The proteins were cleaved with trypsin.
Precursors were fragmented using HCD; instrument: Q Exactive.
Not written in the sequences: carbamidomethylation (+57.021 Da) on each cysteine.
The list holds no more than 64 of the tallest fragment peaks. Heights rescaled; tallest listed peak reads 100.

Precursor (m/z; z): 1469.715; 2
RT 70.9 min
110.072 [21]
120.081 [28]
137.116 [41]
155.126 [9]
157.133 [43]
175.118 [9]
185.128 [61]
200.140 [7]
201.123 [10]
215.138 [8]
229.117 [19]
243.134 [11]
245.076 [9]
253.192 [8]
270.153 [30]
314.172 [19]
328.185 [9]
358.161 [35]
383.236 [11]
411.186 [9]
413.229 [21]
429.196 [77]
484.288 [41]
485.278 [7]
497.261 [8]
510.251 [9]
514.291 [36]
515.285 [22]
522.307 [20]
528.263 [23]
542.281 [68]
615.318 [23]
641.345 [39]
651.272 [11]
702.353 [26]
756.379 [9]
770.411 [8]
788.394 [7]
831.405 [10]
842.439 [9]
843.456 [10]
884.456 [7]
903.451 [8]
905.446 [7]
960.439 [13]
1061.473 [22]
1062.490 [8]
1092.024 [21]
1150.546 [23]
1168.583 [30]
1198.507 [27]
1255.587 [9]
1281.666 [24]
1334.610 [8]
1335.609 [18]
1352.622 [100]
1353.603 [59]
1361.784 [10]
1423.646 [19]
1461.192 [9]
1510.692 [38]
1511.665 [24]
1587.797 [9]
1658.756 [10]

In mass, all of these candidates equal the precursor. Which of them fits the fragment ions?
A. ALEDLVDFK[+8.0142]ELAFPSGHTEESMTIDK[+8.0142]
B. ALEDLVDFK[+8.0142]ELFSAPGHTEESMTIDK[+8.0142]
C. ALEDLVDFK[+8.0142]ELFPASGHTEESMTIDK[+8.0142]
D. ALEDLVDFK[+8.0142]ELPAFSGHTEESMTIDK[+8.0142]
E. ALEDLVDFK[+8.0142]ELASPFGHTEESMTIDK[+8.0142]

ALEDLVDFK[+8.0142]ELFSAPGHTEESMTIDK[+8.0142], candidate B. Per candidate, the matched b and y ions number 21 for A, 24 for B, 22 for C, 21 for D and 21 for E.

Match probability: 0.99
Matched peaks: [(110.072, "imm H"), (120.081, "imm F"), (137.116, "y1-H2O"), (155.126, "y1"), (157.133, "a2"), (185.128, "b2"), (201.123, "int. DL-CO"), (215.138, "int. TI"), (229.117, "int. DL"), (243.134, "int. LE"), (245.076, "int. ED"), (270.153, "y2"), (314.172, "b3"), (328.185, "int. DLV"), (358.161, "int. LED"), (383.236, "y3"), (411.186, "b4-H2O"), (429.196, "b4"), (484.288, "y4"), (542.281, "b5"), (615.318, "y5"), (641.345, "b6"), (651.272, "int. PGHTEE"), (702.353, "y6"), (756.379, "b7"), (831.405, "y7"), (842.439, "b15++"), (903.451, "b8"), (960.439, "y8"), (1061.473, "y9"), (1092.024, "y19++"), (1168.583, "b10"), (1255.587, "y11"), (1281.666, "b11"), (1334.610, "y12-H2O"), (1335.609, "y12-NH3"), (1352.622, "y12"), (1423.646, "y13"), (1461.192, "precursor-NH3++"), (1510.692, "y14")]